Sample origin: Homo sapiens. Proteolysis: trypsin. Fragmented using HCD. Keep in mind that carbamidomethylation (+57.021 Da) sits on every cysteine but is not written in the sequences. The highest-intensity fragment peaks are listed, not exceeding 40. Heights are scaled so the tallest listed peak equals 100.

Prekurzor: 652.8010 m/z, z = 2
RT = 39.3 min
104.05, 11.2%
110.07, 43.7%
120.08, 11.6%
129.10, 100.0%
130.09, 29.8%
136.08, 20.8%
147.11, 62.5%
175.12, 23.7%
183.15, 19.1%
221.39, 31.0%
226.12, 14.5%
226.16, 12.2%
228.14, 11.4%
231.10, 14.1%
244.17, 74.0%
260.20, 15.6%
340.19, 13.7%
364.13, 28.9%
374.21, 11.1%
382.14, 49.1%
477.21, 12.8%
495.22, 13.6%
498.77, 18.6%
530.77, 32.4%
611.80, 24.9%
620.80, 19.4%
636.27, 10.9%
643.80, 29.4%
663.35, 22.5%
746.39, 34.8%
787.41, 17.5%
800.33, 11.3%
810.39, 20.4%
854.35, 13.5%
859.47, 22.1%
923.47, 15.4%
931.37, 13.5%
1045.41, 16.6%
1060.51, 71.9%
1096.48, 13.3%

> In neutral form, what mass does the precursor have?
1303.587 Da, calculated as (m/z − 1.00728) × 2.

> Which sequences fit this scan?
EDHLM[+15.9949]SAMNIK
Probability correct: 99%

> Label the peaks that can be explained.
147.11 y1 +K, 260.20 y2 +I, 663.35 y6, 810.39 y7 +M[+15.9949], 923.47 y8 +L, 530.77 y9^2+ +H, 382.14 b3 +EDH, 495.22 b4 +L, 800.33 b7 +M[+15.9949]SA, 931.37 b8 +M, 1045.41 b9 +N, 129.10 y1-H2O, 130.09 y1-NH3, 746.39 y7-CH4SO, 859.47 y8-CH4SO, 498.77 y9-CH4SO^2+, 364.13 b3-H2O, 477.21 b4-H2O, 620.80 precursor-CH4SO^2+, 643.80 precursor-H2O^2+, 228.14 NI internal, 104.05 imm. M, 110.07 imm. H

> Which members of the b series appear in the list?
b3, b4, b7, b8 and b9.

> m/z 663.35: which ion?
m/z 663.35 represents y6, namely the last 6 residues (SAMNIK), charge 1+.

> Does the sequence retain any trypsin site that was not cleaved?
No, none.